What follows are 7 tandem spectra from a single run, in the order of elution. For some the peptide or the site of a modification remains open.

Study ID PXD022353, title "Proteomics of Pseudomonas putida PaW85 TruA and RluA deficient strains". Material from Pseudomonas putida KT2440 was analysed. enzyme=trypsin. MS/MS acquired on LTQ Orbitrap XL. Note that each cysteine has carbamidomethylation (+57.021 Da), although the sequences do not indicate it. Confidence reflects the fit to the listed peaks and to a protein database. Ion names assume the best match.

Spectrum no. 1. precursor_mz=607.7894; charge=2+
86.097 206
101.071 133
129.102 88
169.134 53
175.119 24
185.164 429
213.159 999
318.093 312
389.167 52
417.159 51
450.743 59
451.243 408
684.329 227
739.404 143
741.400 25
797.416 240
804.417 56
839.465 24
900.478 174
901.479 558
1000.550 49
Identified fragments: 175.12: y1, 684.33: y6, 797.42: y7, 318.09: b3, 417.16: b4, 389.17: a4, 86.10: imm L/I
Proposed peptide: SDDVITTSGYR picked at isotope +1 (90%)
Modified residues: none
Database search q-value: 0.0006
From protein: Acyl-CoA synthetase (PP_2213, Q88KS6)
Residues: 444-454
Neutral mass: 1213.564 Da (M+1 peak)

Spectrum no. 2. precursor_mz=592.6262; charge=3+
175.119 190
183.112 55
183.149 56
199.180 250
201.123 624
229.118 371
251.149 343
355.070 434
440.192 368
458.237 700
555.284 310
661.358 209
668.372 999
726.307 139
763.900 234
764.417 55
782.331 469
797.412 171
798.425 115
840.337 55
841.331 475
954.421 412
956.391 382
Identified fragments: 175.12: y1, 458.24: y4, 668.37: y6, 797.41: y7, 782.33: b7, 440.19: b8²⁺
Proposed peptide: LTAHDDEPVEPLPGER picked at isotope +1 (90%)
Modified residues: none
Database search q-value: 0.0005
From protein: Zinc finger/thioredoxin putative domain-containing protein (PP_4819, Q88DK6)
Residues: 241-256
Neutral mass: 1774.857 Da (M+1 peak)

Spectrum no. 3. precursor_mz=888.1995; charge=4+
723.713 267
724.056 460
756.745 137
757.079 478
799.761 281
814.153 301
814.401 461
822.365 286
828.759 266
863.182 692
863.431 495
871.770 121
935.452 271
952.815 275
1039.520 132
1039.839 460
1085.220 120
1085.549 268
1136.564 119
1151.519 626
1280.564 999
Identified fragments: 822.37: y7, 935.45: y8, 1151.52: y10, 1280.56: y11, 1136.56: b10, 723.71: b20³⁺, 756.75: b21³⁺, 799.76: b22³⁺, 828.76: b23³⁺, 871.77: b24³⁺, 757.08: b21³⁺ M+1
Proposed peptide: VPVHFINEEAPVKKGGEISHVESEIEVSCEAK picked at isotope +2 (60%)
Neutral mass: 3548.769 Da (M+2 peak)

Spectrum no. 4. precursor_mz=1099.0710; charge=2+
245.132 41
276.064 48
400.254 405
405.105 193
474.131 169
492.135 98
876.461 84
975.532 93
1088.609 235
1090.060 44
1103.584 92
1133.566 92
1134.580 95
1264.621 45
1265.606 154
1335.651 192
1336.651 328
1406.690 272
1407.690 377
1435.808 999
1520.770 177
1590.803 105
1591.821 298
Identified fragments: 876.46: y8, 975.53: y9, 1088.61: y10, 1435.81: y13, 245.13: b2, 1090.06: precursor-NH3²⁺
Proposed peptide: MLMEQQPHLLVEGMLISAR picked at isotope +1 (90%)
Modified residues: none
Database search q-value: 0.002
From protein: NADH-quinone oxidoreductase subunit F (nuoF, Q88FH3)
Residues: 111-129
Neutral mass: 2196.127 Da (M+1 peak)

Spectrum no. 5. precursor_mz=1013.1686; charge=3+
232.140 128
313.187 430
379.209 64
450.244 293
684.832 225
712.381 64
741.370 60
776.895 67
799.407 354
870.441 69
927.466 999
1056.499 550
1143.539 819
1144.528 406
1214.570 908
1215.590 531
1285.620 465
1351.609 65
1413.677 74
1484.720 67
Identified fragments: 232.14: y2, 379.21: y3, 450.24: y4, 712.38: y6, 799.41: y7, 870.44: y8, 927.47: y9, 1056.50: y10, 1143.54: y11, 1214.57: y12, 1285.62: y13, 1413.68: y14, 1484.72: y15, 313.19: b3, 684.83: b13²⁺, 741.37: b14²⁺, 776.90: b15²⁺, 1351.61: b13-NH3
Proposed peptide: QAIIGSTCHASLELAAQAASEGASYVAFGR picked at isotope +1 (99%)
Modified residues: only the fixed ones
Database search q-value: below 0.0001
From protein: Thiamine-phosphate synthase (thiE, Q88DP1)
Residues: 99-128
Neutral mass: 3036.484 Da (M+1 peak)

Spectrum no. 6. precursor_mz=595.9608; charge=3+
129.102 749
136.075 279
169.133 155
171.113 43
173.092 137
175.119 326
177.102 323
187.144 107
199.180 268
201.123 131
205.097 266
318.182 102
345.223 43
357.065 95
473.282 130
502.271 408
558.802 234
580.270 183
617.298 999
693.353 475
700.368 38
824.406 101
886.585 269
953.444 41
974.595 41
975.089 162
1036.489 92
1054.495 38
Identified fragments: 175.12: y1, 502.27: y4, 617.30: y5, 580.27: b5, 693.35: b6, 824.41: b7, 953.44: b8, 1054.50: b9
Proposed peptide: DVVHELMETLDAQQR picked at isotope +2 (99%)
Modified residues: none
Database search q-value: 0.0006
From protein: Magnesium transporter MgtE (mgtE, Q88EJ1)
Residues: 139-153
Neutral mass: 1784.861 Da (M+2 peak)

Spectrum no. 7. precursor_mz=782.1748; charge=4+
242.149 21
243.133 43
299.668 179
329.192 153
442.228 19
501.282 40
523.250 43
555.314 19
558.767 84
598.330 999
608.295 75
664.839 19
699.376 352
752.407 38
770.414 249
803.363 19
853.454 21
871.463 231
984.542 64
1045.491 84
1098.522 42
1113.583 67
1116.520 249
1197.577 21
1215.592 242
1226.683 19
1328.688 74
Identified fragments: 329.19: y3, 501.28: y5, 598.33: y6, 299.67: y6²⁺, 699.38: y7, 770.41: y8, 871.46: y9, 984.54: y10, 1113.58: y11, 1226.68: y12, 752.41: y8-H2O, 853.45: y9-H2O, 242.15: internal LQ, 243.13: internal EL, 442.23: internal LQAE
Proposed peptide: M(+15.99)GTGVDELLEAVLLQAEILELTATPTAPGR picked at isotope +1 (85%)
Modified residues: oxidation on M1
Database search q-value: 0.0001
From protein: Translation initiation factor IF-2 (infB, Q88DV7)
Residues: 494-523
Neutral mass: 3124.670 Da (M+1 peak)